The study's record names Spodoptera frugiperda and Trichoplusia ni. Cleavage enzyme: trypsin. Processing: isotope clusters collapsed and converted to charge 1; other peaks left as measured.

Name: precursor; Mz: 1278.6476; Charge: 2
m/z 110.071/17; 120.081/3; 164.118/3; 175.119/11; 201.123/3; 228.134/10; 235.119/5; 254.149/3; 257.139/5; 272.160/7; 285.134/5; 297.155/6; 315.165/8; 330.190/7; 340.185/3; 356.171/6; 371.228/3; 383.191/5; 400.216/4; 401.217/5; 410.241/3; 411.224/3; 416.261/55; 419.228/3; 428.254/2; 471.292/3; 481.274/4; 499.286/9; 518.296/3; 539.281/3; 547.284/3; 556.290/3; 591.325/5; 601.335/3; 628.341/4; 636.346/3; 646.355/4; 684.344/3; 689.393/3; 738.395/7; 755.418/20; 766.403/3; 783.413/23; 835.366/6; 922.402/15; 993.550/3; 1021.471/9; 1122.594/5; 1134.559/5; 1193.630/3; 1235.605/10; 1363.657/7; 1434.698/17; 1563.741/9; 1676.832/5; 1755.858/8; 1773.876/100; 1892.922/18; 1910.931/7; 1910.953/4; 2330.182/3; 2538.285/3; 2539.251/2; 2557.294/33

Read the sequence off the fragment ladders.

Neutral precursor mass: 2555.281 Da, from m/z 1278.6476 at charge 2+.

y series (read from the C-terminus; start 19.018, water plus a proton):
y1 175.119: +156.101 = R
y(n) 416.261: +241.142 = a gap, perhaps L/I + Q
y(n) 835.366: +419.105 = an unread stretch
y(n) 922.402: +87.036 = S
y(n) 1021.471: +99.069 = V
y(n) 1134.559: +113.088 = L/I
y(n) 1235.605: +101.046 = T
y(n) 1363.657: +128.052 = Q
y(n) 1434.698: +71.041 = A
y(n) 1563.741: +129.043 = E
y(n) 1676.832: +113.091 = L/I
y(n) 1773.876: +97.044 = P
y(n) 1910.931: +137.055 = H
Spacing between the final y ion and MH+: 645.36 = an unread stretch

Beginning at a proton (1.007), read the b ions from the N-terminus:
b2 228.134: +227.127 = a gap, perhaps A + R, or L/I + N, or Q + V
b3 315.165: +87.031 = S
b4 428.254: +113.089 = L/I
b5 499.286: +71.032 = A
b6 646.355: +147.069 = F
b7 783.413: +137.058 = H
b9 993.550: +210.137 = a gap, perhaps L/I + P
b10 1122.594: +129.044 = E
b11 1193.630: +71.036 = A

Putting the steps together: {227.127}SLAFHPLEAQTLVS{419.105}{241.142}R. This is not a full sequence. Each L may be isoleucine.

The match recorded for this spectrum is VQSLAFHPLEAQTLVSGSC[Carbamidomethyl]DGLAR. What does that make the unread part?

The gap of 227.127 is VQ, calculated 227.127.
The gap of 419.105 is GSC[Carbamidomethyl]D, calculated 419.111.
The gap of 241.142 is GLA, calculated 241.143.
The peptide's calculated mass is 2555.280 Da.

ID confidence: 0.99
Peak annotations:
1773.876: y17
416.261: y4
783.413: b7
755.418: a7
1892.922: y18-H2O
1434.698: y14
110.071: imm H
922.402: y9
175.119: y1
1235.605: y12
228.134: b2
1563.741: y15
499.286: b5
1021.471: y10
315.165: b3
1755.858: y17-H2O
272.160: int. SLA
1910.931: y18
1363.657: y13
297.155: b3-H2O
356.171: int. AFH
835.366: y8
285.134: int. FH
1134.559: y11
1122.594: b10
235.119: int. HP
1676.832: y16
257.139: int. FH-CO
400.216: int. QSLA
646.355: b6
628.341: b6-H2O
481.274: b5-H2O
201.123: int. SL
340.185: int. PLE
419.228: int. SLAF
410.241: b4-H2O
254.149: int. SLA-H2O
539.281: int. PLEAQ
411.224: b4-NH3
993.550: b9
120.081: imm F
1193.630: b11
471.292: a5
428.254: b4